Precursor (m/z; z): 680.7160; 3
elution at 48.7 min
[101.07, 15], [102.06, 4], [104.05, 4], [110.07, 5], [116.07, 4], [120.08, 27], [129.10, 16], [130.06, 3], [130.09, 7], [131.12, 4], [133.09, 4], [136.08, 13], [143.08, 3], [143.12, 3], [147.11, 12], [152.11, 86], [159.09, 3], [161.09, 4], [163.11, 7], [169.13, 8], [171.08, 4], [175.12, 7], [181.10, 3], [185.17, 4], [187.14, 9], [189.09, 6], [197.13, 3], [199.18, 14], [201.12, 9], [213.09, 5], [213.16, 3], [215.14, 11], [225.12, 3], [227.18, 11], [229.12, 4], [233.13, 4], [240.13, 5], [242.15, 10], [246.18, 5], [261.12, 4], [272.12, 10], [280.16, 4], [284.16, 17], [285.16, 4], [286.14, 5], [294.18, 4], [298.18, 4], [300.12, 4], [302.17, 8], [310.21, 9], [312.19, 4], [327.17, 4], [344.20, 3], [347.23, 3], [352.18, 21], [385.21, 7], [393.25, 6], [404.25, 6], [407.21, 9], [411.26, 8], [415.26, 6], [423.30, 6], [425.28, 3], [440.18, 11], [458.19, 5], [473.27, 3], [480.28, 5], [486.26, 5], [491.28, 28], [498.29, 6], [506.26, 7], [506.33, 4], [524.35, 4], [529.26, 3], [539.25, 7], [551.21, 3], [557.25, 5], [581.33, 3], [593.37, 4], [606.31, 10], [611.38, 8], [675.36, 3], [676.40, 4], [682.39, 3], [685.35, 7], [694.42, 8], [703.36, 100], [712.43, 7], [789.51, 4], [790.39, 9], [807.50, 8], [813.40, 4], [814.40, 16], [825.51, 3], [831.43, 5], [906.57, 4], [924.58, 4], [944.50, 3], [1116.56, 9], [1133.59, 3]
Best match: STLLK(cr)TLVGDLQPDSGTVK
Estimated probability: 0.90
Modified residues: crotonylation on K5
Formula: C90H154N22O31
Calculated mass: 2039.1150 Da
Intensity explained: 63%
Cleavages seen: 16 of 18
Protein: Probable ATP-binding protein YbiT (ybiT, P0A9U5)
Protein's organism: Escherichia coli
Residues whose order the peaks leave open: S1-T2, G9-D10
Ions assigned: [(703.36, "y7"), (491.28, "y5"), (352.18, "y7 2+"), (284.16, "b3-H2O"), (129.10, "y1-H2O"), (814.40, "y8-NH3"), (101.07, "immonium Q"), (199.18, "int LL-CO"), (147.11, "y1"), (215.14, "int TL"), (227.18, "int LL"), (272.12, "int VGD"), (242.15, "int LQ"), (606.31, "y6"), (310.21, "int LK(cr)"), (1116.56, "y11"), (187.14, "int TL-CO"), (201.12, "int TV"), (407.21, "y8-H2O 2+"), (694.42, "b6-H2O"), (611.38, "b5"), (302.17, "b3"), (411.26, "int LK(cr)T"), (807.50, "b7-H2O"), (712.43, "b6"), (385.21, "int LVGD"), (130.09, "y1-NH3"), (685.35, "y7-H2O"), (423.30, "int LLK(cr)"), (393.25, "int LK(cr)T-H2O"), (415.26, "b4"), (404.25, "y4"), (189.09, "b2"), (458.19, "int PDSGT"), (246.18, "y2"), (831.43, "y8"), (286.14, "int GDL"), (213.09, "int PD"), (280.16, "int K(cr)T-H2O"), (593.37, "b5-H2O"), (185.17, "int LV-CO"), (524.35, "int TLLK(cr)"), (298.18, "int K(cr)T"), (906.57, "b8-H2O"), (171.08, "b2-H2O"), (229.12, "int DL"), (924.58, "b8"), (813.40, "y8-H2O"), (161.09, "a2"), (300.12, "int PDS"), (213.16, "int LV"), (347.23, "y3"), (473.27, "y5-H2O"), (944.50, "y9"), (197.13, "int TL-H2O"), (825.51, "b7")]

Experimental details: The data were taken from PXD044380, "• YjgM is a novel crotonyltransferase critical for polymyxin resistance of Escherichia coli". Sample species: Escherichia coli. Recorded for this sample: material: whole-cell protein; genotype: wild type; extract: crotonyl-lysine peptide enrichment. Proteins were cut into peptides with trypsin. Instrument used: Q Exactive. Fragmentation used: HCD.